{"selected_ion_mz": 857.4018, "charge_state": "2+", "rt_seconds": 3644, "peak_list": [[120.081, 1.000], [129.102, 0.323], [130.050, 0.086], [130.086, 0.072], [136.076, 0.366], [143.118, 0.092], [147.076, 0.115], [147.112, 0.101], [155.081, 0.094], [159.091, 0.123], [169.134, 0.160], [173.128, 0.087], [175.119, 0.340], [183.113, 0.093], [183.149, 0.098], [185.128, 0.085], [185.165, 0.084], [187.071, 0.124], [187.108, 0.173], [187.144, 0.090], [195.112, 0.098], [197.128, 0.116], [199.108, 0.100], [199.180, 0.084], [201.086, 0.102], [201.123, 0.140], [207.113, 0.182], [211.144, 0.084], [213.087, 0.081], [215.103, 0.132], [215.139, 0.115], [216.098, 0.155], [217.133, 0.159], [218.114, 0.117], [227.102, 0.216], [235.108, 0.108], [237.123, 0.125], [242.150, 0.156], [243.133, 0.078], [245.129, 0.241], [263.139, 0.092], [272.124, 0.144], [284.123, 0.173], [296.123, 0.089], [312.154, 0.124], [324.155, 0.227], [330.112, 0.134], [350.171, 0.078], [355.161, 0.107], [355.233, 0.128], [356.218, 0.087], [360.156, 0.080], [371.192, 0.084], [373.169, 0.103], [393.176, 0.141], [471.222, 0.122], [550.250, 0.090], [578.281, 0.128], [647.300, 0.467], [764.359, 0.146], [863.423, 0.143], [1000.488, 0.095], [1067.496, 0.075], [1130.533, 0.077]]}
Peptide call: DVGEPVPFPEPPESFA, medium, 70%
Precursor neutral mass: 1712.789 Da
Interpreted peaks: {"F immonium": 120.081, "a2": 187.108, "b2": 215.103, "y2": 237.123, "b3": 272.124, "int(GEP)": 284.123, "y3": 324.155, "int(PFPE)": 471.222, "y5": 550.250, "y6": 647.300, "b10": 1067.496}

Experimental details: Sample from Mus musculus. Conditions of this sample: material: kidney mitochondrial membranes; genotype: Ndufs4 knockout (-/-); health: Leigh syndrome model; time: age 4-5 weeks. Protease for the digest: trypsin. Setup: Q Exactive HF, HCD.